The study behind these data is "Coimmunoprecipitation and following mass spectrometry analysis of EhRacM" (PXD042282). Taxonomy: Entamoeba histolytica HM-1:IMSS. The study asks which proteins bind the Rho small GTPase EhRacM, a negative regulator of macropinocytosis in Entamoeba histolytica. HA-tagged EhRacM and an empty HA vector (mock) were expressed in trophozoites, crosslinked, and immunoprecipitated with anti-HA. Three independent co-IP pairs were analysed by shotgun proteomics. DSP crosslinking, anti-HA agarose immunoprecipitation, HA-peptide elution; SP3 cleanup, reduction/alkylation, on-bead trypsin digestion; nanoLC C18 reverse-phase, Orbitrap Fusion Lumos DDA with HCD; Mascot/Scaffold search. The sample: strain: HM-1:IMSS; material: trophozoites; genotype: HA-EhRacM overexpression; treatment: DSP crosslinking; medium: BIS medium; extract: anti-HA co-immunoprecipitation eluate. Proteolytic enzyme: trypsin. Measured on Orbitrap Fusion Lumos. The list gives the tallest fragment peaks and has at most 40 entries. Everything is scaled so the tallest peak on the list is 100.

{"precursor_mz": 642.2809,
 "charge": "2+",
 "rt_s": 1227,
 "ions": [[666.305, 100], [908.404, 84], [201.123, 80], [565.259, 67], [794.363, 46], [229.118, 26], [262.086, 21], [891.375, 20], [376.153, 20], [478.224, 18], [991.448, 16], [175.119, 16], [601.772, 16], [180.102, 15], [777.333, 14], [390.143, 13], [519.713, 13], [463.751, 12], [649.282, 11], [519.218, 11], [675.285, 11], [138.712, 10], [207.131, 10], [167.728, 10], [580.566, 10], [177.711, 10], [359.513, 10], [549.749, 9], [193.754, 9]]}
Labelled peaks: 175.119 -> y1 | 201.123 -> a2 | 229.118 -> b2 | 262.086 -> internal M[Oxidation]N | 376.153 -> b3 | 390.143 -> internal M[Oxidation]NQ | 478.224 -> y4 | 519.218 -> y9-H2O²⁺ | 519.713 -> y9-NH3²⁺ | 565.259 -> y5 | 649.282 -> y6-NH3 | 666.305 -> y6 | 777.333 -> y7-NH3 | 794.363 -> y7 | 891.375 -> y8-NH3 | 908.404 -> y8 | 991.448 -> y9-CH4SO
Proposed peptide: DIM[Oxidation]NQTSSSER [secure, 99%]
Calculated mass: 1282.5459 Da
Intensity explained: 82%
Bonds covered: 7 of 10
From protein: Uncharacterized protein (EHI_177190, C4LY33)
Residues: 172-182
Residues the ladder does not order: D1-I2, S8-E10